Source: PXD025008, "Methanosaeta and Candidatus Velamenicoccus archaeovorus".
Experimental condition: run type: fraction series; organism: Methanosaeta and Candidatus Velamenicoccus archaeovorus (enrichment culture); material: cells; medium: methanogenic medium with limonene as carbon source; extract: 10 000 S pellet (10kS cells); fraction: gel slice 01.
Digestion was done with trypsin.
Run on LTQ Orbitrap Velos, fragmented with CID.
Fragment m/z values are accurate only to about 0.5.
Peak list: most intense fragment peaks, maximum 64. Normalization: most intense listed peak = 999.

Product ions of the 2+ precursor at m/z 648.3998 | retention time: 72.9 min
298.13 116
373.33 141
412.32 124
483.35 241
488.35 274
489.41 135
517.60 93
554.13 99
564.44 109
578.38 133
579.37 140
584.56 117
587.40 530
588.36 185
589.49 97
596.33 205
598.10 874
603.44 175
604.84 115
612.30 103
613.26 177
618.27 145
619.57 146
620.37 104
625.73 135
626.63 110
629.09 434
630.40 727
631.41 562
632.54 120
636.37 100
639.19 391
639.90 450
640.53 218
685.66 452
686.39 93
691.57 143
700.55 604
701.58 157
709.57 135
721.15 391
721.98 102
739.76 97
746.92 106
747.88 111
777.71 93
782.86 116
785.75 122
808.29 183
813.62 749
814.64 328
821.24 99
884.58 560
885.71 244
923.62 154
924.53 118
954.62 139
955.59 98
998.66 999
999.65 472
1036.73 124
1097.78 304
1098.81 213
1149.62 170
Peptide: TPVNALLVDLIK
Assignment confidence: confident, 99%
Alternatives: n/a
Mods: none; Error: -0.8 ppm; Order not fixed by the main ion series: none
Fragment annotation: b3 (298.13); y3 (373.33); b4 (412.32); b5 (483.35); y4 (488.35); b6-H2O (578.38); b6-NH3 (579.37); y5 (587.40); y5 M+1 (588.36); b6 (596.33); y11(2+) (598.10); p-H2O(2+) (639.19); y6 (700.55); y6 M+1 (701.58); b7 (709.57); y7 (813.62); y7 M+1 (814.64); y8 (884.58); y8 M+1 (885.71); b9 (923.62); y9 (998.66); y9 M+1 (999.65); b10 (1036.73); y10 (1097.78); y10 M+1 (1098.81); b11 (1149.62)